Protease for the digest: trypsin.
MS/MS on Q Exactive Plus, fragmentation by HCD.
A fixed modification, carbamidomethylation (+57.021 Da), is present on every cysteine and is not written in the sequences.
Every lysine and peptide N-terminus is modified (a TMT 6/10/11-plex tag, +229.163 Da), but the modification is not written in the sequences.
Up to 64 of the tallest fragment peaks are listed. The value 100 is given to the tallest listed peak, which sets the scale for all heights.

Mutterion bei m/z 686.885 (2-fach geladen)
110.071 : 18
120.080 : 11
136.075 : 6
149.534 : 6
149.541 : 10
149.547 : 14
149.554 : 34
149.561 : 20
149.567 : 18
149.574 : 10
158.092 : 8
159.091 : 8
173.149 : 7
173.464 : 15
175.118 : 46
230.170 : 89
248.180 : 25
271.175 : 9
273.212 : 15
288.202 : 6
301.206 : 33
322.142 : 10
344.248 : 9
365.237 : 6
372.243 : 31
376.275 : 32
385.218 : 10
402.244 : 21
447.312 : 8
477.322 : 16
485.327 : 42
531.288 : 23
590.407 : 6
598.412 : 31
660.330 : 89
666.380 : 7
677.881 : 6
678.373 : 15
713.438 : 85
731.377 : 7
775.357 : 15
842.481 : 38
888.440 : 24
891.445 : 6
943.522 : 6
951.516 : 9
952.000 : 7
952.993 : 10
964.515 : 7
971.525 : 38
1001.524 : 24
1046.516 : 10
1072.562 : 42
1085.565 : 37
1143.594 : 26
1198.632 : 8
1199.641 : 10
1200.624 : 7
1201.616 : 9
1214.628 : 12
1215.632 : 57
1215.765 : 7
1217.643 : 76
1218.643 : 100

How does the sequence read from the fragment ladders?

The precursor appears at m/z 686.885 with charge 2+; its neutral mass is 1371.755 Da.

Stepping through the y ions from the C-terminus, beginning from water plus a proton (19.018):
y1 175.118: +156.100 = R
y2 288.202: +113.084 = L/I
y3 402.244: +114.042 = N
y4 531.288: +129.044 = E
y5 660.330: +129.042 = E
y6 775.357: +115.027 = D
y7 888.440: +113.083 = L/I
y8 1001.524: +113.084 = L/I
y9 1072.562: +71.038 = A
Last y ion to whole peptide (MH+): 300.20 = A with the terminal +229.16

b ladder from the N-terminus, baseline proton = 1.007:
b1 301.206: +300.199 = A with the terminal +229.16
b2 372.243: +71.037 = A
b3 485.327: +113.084 = L/I
b4 598.412: +113.085 = L/I
b5 713.438: +115.026 = D
b6 842.481: +129.043 = E
b7 971.525: +129.044 = E
b8 1085.565: +114.040 = N
The last b ion falls 269.19 short of MH+ minus water, which corresponds to possibly L/I + R

The peptide AALLDEENLR is the match, with a theoretical mass of 1371.756 Da. The mass differences alone cannot distinguish L from I.

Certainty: confident
Ion assignments: y5 = 660.330, whole tag = 230.170, b5 = 713.438, y1 = 175.118, b3 = 485.327, y9 = 1072.562, b6 = 842.481, b7 = 971.525, b8 = 1085.565, b1 = 301.206, b2 = 372.243, b4 = 598.412, y8 = 1001.524, y7 = 888.440, y4 = 531.288, y3 = 402.244, a1 = 273.212, p-NH3++ = 678.373, y6 = 775.357, y3-NH3 = 385.218, y2-NH3 = 271.175, a2 = 344.248, y1-NH3 = 158.092, p-H2O++ = 677.881, a7 = 943.522, y2 = 288.202